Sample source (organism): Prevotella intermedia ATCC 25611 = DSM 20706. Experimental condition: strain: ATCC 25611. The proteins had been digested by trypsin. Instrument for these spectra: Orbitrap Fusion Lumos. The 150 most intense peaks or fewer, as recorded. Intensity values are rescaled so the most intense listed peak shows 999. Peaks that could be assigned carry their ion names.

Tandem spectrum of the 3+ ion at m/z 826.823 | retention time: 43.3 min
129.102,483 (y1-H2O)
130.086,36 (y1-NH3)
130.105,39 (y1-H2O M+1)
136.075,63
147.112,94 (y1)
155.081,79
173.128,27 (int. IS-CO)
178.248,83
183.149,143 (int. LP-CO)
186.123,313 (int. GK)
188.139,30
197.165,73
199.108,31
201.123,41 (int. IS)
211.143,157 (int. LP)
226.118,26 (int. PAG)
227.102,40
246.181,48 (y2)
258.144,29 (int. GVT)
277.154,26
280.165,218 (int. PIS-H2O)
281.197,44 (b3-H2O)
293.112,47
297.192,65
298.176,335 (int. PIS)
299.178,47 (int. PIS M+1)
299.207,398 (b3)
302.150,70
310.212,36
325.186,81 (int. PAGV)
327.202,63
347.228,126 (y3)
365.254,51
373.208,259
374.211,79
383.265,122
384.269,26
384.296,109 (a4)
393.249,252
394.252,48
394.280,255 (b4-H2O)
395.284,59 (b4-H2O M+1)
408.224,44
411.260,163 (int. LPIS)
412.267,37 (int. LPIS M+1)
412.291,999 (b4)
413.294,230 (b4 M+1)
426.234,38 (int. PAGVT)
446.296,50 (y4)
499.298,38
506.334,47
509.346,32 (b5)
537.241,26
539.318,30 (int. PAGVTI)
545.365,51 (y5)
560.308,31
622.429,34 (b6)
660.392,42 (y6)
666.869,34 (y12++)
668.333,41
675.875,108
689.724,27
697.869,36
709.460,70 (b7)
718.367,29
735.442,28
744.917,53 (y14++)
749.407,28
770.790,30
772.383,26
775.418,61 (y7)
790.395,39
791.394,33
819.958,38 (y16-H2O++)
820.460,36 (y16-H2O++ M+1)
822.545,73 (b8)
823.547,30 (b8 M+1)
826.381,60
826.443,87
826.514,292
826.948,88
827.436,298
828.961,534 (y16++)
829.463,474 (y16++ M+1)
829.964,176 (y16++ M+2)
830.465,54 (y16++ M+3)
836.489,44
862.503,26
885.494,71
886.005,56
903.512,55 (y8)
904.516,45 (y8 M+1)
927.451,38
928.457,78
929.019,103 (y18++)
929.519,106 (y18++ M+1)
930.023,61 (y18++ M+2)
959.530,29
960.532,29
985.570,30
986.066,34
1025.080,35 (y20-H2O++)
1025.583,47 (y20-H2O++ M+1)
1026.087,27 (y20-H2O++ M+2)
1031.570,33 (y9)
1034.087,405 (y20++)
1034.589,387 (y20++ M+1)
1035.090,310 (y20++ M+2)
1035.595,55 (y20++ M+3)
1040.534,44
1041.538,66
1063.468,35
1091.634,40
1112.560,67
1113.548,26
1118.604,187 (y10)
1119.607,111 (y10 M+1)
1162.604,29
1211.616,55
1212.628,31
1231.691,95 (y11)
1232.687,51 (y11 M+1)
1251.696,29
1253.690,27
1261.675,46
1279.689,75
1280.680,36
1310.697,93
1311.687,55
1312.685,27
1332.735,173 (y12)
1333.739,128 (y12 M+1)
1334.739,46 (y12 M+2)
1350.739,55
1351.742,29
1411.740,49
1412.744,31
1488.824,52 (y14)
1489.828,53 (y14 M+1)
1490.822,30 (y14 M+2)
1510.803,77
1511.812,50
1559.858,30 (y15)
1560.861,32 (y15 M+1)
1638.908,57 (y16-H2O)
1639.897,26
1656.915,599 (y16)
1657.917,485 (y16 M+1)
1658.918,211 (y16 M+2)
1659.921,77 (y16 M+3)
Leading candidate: IGKLPISIPAGVTISQKDDVVTVK (prob. 0.99)
Monoisotopic mass: 2477.4469 Da
Protein: Large ribosomal subunit protein uL6 (rplF, A0A0S3UJB1)
Residues: 4-27
Precursor neutral mass: 2477.447 Da